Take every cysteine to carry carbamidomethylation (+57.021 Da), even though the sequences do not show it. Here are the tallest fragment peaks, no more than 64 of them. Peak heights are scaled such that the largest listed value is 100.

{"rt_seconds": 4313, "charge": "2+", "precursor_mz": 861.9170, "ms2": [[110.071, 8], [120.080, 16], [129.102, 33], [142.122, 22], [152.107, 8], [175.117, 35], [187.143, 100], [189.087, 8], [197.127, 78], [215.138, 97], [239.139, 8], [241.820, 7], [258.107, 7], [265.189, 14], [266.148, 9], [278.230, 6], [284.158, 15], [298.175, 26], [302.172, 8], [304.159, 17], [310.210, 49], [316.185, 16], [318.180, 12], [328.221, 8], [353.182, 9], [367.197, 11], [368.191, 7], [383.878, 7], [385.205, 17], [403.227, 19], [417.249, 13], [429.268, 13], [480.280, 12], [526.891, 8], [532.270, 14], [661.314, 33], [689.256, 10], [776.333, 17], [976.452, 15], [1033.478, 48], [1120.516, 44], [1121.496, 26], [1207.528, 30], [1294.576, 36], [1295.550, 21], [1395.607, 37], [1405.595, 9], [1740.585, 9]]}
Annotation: 175.12 y1, 187.14 a2, 189.09 internal TS, 197.13 b2-H2O, 215.14 b2, 284.16 internal ITS-H2O, 298.18 internal TIT-H2O, 302.17 internal ITS, 310.21 b3-H2O, 316.19 internal TIT, 328.22 b3, 403.23 y3, 429.27 b4, 532.27 y4, 661.31 y5, 776.33 y6, 976.45 y8, 1033.48 y9, 1120.52 y10, 1207.53 y11, 1294.58 y12, 1395.61 y13
Peptide: ITITSSSGLSDEEIDR [firm]
Modifications: none; Calculated monoisotopic mass: 1721.8319 Da; Backbone bonds with an ion: 12 of 15; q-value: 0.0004; Neutral mass: 1721.819 Da; Order taken from the database: I1-T2, L9-S10, I14-D15

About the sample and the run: Proteolysis: trypsin. Spectra were acquired by HCD fragmentation; the instrument was Q Exactive.